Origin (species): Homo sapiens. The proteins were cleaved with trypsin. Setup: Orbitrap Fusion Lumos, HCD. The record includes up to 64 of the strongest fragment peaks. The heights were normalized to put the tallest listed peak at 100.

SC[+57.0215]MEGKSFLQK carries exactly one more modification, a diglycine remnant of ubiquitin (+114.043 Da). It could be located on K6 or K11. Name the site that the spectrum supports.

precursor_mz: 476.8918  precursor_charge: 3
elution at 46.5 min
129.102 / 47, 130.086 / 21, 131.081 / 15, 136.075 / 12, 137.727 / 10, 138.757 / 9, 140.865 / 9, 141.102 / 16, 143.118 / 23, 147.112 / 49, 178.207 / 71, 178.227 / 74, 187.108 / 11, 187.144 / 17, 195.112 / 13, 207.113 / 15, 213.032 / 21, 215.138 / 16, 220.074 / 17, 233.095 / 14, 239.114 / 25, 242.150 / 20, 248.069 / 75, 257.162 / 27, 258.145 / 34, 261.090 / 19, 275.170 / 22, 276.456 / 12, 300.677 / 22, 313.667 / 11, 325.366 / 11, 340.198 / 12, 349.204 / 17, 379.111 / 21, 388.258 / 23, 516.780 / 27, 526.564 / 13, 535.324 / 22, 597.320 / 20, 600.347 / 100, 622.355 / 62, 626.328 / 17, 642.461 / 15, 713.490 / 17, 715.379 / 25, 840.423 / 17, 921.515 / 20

Putting the modification on K6 matches y1 at 147.112, y3 at 388.258 and y5 at 622.355; putting it on K11 does not. The peptide is SC[+57.0215]MEGK[+114.0429]SFLQK; the site is K6.

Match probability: 99%
Peak labels: y1 at 147.112; y2 at 275.170; y3 at 388.258; y4 at 535.324; y5 at 622.355; y7 at 921.515; b2 at 248.069; b3 at 379.111; y1-18 at 129.102; y1-17 at 130.086; y2-18 at 257.162; y2-17 at 258.145; y8-18^2 at 516.780; a2 at 220.074